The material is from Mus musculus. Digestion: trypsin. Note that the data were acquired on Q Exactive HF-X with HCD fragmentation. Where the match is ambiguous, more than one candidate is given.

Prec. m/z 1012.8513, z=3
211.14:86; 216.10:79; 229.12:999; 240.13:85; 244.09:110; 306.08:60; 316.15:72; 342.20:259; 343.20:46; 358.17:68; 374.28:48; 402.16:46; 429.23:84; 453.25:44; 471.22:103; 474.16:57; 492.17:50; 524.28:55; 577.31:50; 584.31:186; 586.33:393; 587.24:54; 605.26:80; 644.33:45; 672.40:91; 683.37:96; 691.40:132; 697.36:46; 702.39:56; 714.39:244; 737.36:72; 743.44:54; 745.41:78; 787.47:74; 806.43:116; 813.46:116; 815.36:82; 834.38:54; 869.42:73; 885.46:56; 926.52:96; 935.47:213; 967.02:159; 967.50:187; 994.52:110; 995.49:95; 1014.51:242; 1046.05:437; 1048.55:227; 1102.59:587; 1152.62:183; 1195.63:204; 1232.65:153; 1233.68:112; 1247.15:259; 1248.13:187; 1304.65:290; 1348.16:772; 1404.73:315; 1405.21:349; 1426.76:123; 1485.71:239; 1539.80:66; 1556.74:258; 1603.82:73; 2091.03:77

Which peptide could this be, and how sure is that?
DLLSDCSVISASLEDKQALLEDTSEKVK
ID confidence: secure

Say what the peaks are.
m/z 229.12: b2+
m/z 306.08: internal SDC
m/z 316.15: internal LSD
m/z 342.20: b3+
m/z 374.28: y3+
m/z 429.23: b4+
m/z 691.40: y6+
m/z 806.43: y7+
m/z 815.36: b8-H2O+
m/z 935.47: y8+
m/z 967.02: y17++
m/z 1046.05: y19++
m/z 1048.55: y9+
m/z 1102.59: y20++
m/z 1195.63: y22++
m/z 1232.65: y11+
m/z 1247.15: y23++
m/z 1304.65: b13+
m/z 1348.16: y25++
m/z 1404.73: y26++

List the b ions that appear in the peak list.
b2, b3, b4 and b13.

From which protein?
Kinesin-like protein KIF20A (Kif20a, P97329), residues 38 to 65.

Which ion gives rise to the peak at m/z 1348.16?
At m/z 1348.16: y25++, corresponding to the last 25 residues (SDCSVISASLEDKQALLEDTSEKVK), charge 2+.

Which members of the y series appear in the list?
y3, y6, y7, y8, y9, y11, y17, y19, y20, y22, y23, y25 and y26.